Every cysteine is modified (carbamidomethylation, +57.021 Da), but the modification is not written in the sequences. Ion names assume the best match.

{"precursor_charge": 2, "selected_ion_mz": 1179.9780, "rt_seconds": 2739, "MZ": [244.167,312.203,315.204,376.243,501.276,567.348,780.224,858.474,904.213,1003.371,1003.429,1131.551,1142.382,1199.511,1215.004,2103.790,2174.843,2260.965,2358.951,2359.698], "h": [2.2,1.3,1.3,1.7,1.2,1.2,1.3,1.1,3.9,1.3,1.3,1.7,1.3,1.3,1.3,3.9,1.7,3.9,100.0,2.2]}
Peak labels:
244.17,y2
315.20,y3
501.28,y5
567.35,b6
858.47,b9
1003.43,y19-H3PO4++
1142.38,y10
2103.79,y19
2174.84,y20
2358.95,p
Leading candidate: LAAPLTSGFDDEDES[Phospho]DDGEAPK (good)
Mods: phosphorylation on S15; Elemental formula: C95H144N23O45P; Theoretical neutral mass: 2357.9424 Da; Explained intensity: 85%; Residues whose order the peaks leave open: L1-A2, P4-T6, S7-F9, D10-E12, D13-D17, G18-E19, P21-K22

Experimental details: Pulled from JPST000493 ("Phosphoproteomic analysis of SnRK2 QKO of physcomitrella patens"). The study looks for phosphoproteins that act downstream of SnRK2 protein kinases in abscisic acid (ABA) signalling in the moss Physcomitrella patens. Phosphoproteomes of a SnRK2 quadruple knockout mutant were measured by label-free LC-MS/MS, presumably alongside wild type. Recorded for this sample: organism: Physcomitrella patens. The proteins underwent trypsin digestion. Mass spectrometer used: TripleTOF 5600.